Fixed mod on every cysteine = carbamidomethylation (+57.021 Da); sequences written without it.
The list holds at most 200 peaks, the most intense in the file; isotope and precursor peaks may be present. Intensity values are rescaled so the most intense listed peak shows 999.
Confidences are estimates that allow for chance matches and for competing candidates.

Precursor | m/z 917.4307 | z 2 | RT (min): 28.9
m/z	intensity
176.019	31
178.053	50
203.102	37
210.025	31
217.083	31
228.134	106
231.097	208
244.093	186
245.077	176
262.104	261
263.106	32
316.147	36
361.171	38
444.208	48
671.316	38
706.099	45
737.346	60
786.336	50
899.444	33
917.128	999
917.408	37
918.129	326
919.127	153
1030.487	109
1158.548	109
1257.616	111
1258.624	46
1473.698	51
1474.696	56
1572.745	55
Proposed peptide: TEIDKPSQMQVTDVQD 0.90
Mods: none
Precursor mass error: +0.3 ppm
Intensity explained: 52%
Bond coverage: 7 of 15
Source protein: Fibronectin (FN1, P02751)
Residues: 1631-1646
Organism: Homo sapiens
Neutral mass: 1832.847 Da
Termini: one end was not made by the enzyme
Order not fixed by the main ion series: T1-E2, I3-Q8, T12-D13, Q15-D16
Ion assignments:
y2 +QD	262.104
y3 +V	361.171
b2 +TE	231.097
b8	899.444
b9 +M	1030.487
b10 +Q	1158.548
b11 +V	1257.616
b13 +TD	1473.698
b13(2+)	737.346
b14 +V	1572.745
y2-18	244.093
y2-17	245.077
b12-17(2+)	671.316
a2	203.102
int TD	217.083
int QV	228.134
int VTD	316.147
int QVTD	444.208
y2+i	263.106
b11+i	1258.624
b13+i	1474.696

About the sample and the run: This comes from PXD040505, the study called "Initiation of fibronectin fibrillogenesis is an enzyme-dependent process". The analysed material came from Homo sapiens. The peptides come from proteins digested with trypsin. Fragmentation mode: HCD.